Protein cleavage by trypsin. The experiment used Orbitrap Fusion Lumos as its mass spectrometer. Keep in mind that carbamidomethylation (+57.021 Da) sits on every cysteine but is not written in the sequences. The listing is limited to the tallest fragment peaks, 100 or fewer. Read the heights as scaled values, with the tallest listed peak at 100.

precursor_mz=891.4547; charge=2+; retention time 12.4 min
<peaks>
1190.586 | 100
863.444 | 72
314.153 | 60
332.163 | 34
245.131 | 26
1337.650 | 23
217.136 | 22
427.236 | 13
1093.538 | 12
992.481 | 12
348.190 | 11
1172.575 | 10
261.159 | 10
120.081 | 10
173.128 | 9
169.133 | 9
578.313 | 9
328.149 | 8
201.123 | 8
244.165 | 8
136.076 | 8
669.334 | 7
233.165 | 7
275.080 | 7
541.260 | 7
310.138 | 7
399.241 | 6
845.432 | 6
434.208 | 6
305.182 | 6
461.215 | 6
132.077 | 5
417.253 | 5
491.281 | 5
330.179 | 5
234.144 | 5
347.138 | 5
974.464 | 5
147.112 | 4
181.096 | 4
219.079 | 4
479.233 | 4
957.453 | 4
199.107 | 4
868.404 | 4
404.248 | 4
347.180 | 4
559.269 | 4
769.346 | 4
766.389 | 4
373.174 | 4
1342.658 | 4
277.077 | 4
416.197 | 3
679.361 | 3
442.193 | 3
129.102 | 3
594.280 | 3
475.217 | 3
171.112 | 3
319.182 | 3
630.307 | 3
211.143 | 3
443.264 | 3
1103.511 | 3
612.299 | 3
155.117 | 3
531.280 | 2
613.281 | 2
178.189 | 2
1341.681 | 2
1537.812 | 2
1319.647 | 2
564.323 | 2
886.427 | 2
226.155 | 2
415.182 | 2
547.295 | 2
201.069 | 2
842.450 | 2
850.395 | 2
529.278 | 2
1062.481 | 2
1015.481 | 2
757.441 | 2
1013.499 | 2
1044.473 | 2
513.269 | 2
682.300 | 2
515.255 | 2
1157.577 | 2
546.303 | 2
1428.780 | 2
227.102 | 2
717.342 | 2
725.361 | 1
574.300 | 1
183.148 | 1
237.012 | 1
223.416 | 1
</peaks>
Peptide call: LMSIFPTEPSTSSVASK (50%); LMSLFPTEPSTSSVASK (50%)
The I/L forms fit the peaks equally well.
Assigned peaks (best match):
ion	m/z
immonium F	120.081
y_1-18	129.102
y_1	147.112
internal-VA	171.112
internal-SI-28	173.128
internal-PT-18	181.096
internal-PT	199.107
internal-MS-18	201.069
internal-SI	201.123
a_2	217.136
internal-MS	219.079
internal-EP	227.102
internal-IF-28	233.165
y_2	234.144
b_2	245.131
internal-IF	261.159
y_3	305.182
internal-PTE-18	310.138
b_3-18	314.153
internal-PTE	328.149
internal-SIF-18	330.179
b_3	332.163
internal-SIF	348.190
y_4	404.248
internal-TEPS	415.182
b_4-18	427.236
internal-FPTE	475.217
internal-MSIF	479.233
y_5	491.281
internal-PSTSSV	559.269
b_5-18	574.300
y_6	578.313
internal-PTEPST	613.281
y_13^2+	669.334
y_7	679.361
y_8	766.389
y_9-18	845.432
y_9	863.444
y_10	992.481
y_11	1093.538
y_12-18	1172.575
y_12	1190.586
y_13-18	1319.647
y_13	1337.650